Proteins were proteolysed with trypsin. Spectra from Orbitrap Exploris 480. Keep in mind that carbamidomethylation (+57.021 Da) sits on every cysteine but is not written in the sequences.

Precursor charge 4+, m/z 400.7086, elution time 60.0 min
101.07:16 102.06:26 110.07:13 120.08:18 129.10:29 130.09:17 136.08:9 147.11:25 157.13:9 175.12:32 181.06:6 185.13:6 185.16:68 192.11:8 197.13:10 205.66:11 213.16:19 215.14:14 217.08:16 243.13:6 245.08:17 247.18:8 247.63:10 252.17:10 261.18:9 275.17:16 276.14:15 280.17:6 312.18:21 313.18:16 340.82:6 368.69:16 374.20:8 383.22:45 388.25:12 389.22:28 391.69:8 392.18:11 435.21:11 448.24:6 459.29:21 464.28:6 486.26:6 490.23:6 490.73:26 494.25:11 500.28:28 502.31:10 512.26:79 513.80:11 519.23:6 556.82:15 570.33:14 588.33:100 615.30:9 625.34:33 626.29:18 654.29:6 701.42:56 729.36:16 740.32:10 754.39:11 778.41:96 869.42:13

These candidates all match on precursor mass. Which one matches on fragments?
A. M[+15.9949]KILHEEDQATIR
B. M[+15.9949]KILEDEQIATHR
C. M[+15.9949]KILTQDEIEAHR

M[+15.9949]KILTQDEIEAHR, candidate C.

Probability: 99%
Annotated peaks: 512.26 y4, 383.22 y3, 625.34 y5, 175.12 y1, 389.22 b3, 102.06 imm E, 490.73 y8-NH3 2+, 312.18 y2, 101.07 imm Q, 368.69 y6-H2O 2+, 313.18 y5 2+, 276.14 b2, 110.07 imm H, 869.42 y7, 494.25 y4-H2O, 435.21 y7 2+, 754.39 y6, 247.63 y4-H2O 2+, 502.31 b4, 192.11 y3 2+, 490.23 y8-H2O 2+
Apparently also in the isolation window: VLEALGAK, 2+, precursor 400.75. Ions: 147.11 y1, 213.16 b2, 275.17 y3, 388.25 y4, 459.29 y5, 588.33 y6, 701.42 y7